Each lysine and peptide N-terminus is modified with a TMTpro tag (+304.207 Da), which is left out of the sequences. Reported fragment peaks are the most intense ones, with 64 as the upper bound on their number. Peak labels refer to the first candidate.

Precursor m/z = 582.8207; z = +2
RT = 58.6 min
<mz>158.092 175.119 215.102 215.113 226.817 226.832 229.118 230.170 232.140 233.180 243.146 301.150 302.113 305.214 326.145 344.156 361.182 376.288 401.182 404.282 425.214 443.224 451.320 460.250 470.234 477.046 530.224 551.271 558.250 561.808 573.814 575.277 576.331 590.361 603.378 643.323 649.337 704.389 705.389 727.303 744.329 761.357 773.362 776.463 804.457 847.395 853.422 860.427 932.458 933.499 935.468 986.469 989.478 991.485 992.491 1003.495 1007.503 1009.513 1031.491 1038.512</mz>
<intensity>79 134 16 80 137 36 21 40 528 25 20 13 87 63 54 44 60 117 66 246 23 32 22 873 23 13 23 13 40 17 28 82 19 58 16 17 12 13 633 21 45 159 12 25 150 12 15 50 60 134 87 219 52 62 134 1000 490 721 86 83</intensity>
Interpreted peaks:
- 175.12: y1 +R
- 232.14: y2 +G
- 361.18: y3 +E
- 460.25: y4 +V
- 575.28: y5 +D
- 761.36: y6 +W
- 404.28: b1 +V
- 590.36: b2 +W
- 705.39: b3 +D
- 804.46: b4 +V
- 933.50: b5 +E
- 158.09: y1-NH3
- 215.11: y2-NH3
- 344.16: y3-NH3
- 443.22: y4-NH3
- 558.25: y5-NH3
- 744.33: y6-NH3
- 376.29: a1
- 776.46: a4
- 573.81: prec-H2O 2+
- 215.10: int. DV
- 229.12: int. VE
- 302.11: int. WD
- 401.18: int. WDV
- 530.22: int. WDVE
- 305.21: cleaved tag
First choice: VWDVEGR (prob. 99%)
Formula: C46[13C]7H82N12[15N]2O15 | Calculated monoisotopic mass: 1163.6260 Da | Matched intensity: 51% | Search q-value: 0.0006 | Neutral mass: 1163.627 Da | Order taken from the database: none

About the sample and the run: Digestion enzyme: trypsin. Spectra were acquired on Orbitrap Fusion Lumos.